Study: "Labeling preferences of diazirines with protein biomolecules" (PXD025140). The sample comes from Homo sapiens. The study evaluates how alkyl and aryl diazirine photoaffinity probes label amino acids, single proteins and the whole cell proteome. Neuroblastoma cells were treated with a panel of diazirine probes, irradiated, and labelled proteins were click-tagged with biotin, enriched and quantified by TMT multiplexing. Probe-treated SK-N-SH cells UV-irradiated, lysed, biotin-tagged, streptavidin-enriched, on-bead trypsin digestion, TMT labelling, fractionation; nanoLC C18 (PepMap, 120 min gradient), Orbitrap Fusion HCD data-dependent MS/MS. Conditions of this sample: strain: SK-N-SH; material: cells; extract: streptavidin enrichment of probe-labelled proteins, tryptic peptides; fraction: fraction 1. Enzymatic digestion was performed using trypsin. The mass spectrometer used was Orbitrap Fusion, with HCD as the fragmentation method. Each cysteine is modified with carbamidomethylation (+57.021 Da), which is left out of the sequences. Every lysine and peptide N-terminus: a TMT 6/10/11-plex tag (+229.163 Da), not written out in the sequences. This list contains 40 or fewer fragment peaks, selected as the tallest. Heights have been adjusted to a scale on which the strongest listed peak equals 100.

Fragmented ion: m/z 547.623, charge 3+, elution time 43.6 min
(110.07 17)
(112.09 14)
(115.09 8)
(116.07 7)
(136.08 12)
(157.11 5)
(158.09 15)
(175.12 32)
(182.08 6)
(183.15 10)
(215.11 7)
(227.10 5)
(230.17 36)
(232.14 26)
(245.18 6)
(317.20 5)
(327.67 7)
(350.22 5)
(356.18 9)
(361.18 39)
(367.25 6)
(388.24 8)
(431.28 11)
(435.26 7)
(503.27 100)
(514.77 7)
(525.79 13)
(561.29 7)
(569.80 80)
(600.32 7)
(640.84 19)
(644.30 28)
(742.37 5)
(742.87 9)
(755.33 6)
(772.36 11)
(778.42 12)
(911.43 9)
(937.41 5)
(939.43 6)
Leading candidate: SADPIRQPADEGR
Match confidence: near certain, 99%
Other contenders: -
Modifications: only the fixed ones; Calculated monoisotopic mass: 1639.8481 Da; Explained intensity: 75%; Cleavages seen: 9 of 12; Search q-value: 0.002; Protein: Thrombospondin type-1 domain-containing protein 7A (THSD7A, Q9UPZ6); Position in protein: 1190-1202; Observed mass: 1639.847 Da; Order not fixed by the main ion series: I5-R6, P8-D10
Fragment ions: y1 at 175.12, y2 at 232.14, y3 at 361.18, y6 at 644.30, y7 at 772.36, y10++ at 569.80, b1 at 317.20, b2 at 388.24, b3 at 503.27, b4 at 600.32, b6++ at 435.26, b10++ at 640.84, y1-H2O at 157.11, y1-NH3 at 158.09, y2-NH3 at 215.11, y7-NH3 at 755.33, y8-NH3 at 911.43, y10-NH3++ at 561.29, int(PIR) at 367.25, immonium R-NH3 at 112.09, tag ion at 230.17